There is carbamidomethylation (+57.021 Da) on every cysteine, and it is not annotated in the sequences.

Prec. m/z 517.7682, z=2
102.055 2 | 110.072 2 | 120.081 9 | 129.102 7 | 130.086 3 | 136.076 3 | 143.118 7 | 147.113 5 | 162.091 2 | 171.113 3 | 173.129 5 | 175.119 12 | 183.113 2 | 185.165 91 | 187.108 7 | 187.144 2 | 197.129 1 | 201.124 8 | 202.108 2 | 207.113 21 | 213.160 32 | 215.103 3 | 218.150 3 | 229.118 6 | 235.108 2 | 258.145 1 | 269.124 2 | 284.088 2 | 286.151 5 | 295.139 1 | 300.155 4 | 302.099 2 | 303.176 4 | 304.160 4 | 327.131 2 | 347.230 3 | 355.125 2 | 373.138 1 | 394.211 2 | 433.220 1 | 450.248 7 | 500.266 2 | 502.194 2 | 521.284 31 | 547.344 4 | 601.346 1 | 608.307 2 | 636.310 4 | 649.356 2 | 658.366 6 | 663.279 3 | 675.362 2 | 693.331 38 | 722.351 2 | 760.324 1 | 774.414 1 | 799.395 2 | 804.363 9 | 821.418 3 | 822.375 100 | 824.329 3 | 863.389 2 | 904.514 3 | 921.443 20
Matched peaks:
175.119: y1 +R
303.176: y2 +Q
450.248: y3 +F
521.284: y4 +A
636.310: y5 +D
693.331: y6 +G
822.375: y7 +E
921.443: y8 +V
213.160: b2 +IV
286.151: y2-NH3
433.220: y3-NH3
804.363: y7-H2O
185.165: a2
201.124: VE-CO internal
229.118: VE internal
284.088: EGD-H2O internal
302.099: EGD internal
373.138: EGDA internal
102.055: imm E
120.081: imm F
Hits:
- IVEGDAFQR 0.99
Formula: C45H71N13O15
Precursor mass error: +2.5 ppm
Intensity explained: 73%
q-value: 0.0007
Source protein: DNA-directed RNA polymerase subunit beta (rpoB, Q2SU19)
Organism: Burkholderia thailandensis
Neutral mass: 1033.522 Da
Order not shown by the fragments: none

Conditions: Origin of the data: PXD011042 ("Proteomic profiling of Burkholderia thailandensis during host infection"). Species listed for the study: Homo sapiens and Burkholderia thailandensis. Sample conditions: extract: total lysate (input); fraction: gel band 9. Enzymatic digestion was performed using trypsin. Instrument of acquisition: Q Exactive.